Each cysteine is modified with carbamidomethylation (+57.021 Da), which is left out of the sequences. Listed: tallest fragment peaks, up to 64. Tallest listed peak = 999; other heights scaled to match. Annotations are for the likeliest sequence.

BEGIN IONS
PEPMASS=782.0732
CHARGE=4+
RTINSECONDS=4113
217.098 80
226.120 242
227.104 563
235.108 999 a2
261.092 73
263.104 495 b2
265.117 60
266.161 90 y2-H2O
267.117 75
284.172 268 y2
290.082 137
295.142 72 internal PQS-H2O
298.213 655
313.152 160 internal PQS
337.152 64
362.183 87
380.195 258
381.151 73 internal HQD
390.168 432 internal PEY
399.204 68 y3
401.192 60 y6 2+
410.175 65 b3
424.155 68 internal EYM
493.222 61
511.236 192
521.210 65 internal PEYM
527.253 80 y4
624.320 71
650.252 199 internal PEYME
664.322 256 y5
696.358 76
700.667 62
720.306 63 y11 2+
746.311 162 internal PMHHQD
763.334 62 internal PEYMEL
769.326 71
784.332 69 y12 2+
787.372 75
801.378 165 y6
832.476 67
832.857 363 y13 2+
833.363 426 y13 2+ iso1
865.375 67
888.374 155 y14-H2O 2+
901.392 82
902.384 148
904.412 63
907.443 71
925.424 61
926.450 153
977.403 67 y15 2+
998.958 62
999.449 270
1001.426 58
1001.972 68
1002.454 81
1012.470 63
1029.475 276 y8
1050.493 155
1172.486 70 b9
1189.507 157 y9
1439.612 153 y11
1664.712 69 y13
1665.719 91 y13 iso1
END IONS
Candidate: DFFPEYMELCEPQSYCPMHHQDHK 99%
Modified residues: only the fixed ones; Chemical formula: C137H189N35O42S4; Calculated monoisotopic mass: 3124.2612 Da; Mass error: +0.8 ppm; Matched intensity: 57%; Bond coverage: 13 of 23; Protein: M-phase inducer phosphatase 3 (CDC25C, P30307); Location: 418-441; Organism: Homo sapiens; Neutral mass: 3124.264 Da

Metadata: Sample organism: Homo sapiens. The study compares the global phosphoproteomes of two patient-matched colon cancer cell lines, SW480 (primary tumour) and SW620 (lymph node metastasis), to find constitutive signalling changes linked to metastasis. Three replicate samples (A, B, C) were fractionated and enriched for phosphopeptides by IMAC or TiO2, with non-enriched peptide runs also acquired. Experimental condition: material: cultured colon cancer cells; method: Q Exactive LC-MS/MS. Digestion of the proteins employed trypsin. Which fragmentation method? HCD.